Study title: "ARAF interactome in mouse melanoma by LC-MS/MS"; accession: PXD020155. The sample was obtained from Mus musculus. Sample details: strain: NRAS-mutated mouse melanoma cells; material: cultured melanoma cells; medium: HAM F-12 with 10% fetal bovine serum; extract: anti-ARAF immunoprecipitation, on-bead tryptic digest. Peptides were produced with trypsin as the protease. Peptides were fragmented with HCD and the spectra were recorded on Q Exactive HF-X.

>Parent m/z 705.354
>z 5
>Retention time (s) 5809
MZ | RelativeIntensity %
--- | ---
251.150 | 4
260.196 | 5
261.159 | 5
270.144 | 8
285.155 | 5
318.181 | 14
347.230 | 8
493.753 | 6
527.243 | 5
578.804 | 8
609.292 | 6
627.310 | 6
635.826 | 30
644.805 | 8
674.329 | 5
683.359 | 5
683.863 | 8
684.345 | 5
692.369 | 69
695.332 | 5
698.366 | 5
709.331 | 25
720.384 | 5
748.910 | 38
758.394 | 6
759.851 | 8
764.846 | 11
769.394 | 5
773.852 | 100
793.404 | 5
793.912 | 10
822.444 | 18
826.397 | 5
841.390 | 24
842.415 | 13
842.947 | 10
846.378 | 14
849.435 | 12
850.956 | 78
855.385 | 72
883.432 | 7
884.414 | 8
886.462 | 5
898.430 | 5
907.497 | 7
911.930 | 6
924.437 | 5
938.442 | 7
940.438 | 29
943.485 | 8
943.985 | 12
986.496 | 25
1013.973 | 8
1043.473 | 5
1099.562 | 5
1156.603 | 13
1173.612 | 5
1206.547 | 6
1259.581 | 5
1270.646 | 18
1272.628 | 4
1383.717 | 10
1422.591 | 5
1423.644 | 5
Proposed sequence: SSLSEKGRQEDAEEYLGFILNGLHEEMLSLK
Estimated probability: 0.99
Runners-up: -
Modifications: none | Formula: C153H244N40O53S | Calculated mass: 3521.7348 Da | Explained intensity: 77% | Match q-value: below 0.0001 | Source protein: Ubiquitin carboxyl-terminal hydrolase 10 (Usp10, P52479) | Position in protein: 507-537 | Species: Mus musculus
Matched peaks:
260.20	y2
347.23	y3
849.44	y7
986.50	y8
493.75	y8(2+)
1156.60	y10
578.80	y10(2+)
1270.65	y11
635.83	y11(2+)
1383.72	y12
692.37	y12(2+)
748.91	y13(2+)
822.44	y14(2+)
850.96	y15(2+)
907.50	y16(2+)
769.39	y20(3+)
609.29	b11(2+)
644.81	b12(2+)
709.33	b13(2+)
773.85	b14(2+)
855.39	b15(2+)
911.93	b16(2+)
940.44	b17(2+)
1013.97	b18(2+)
627.31	y11-NH3(2+)
683.36	y12-H2O(2+)
270.14	b3-H2O
764.85	b14-H2O(2+)
846.38	b15-H2O(2+)
251.15	LH internal
261.16	FI internal
285.16	LNG internal
318.18	LGF internal
683.86	y12-H2O(2+) iso1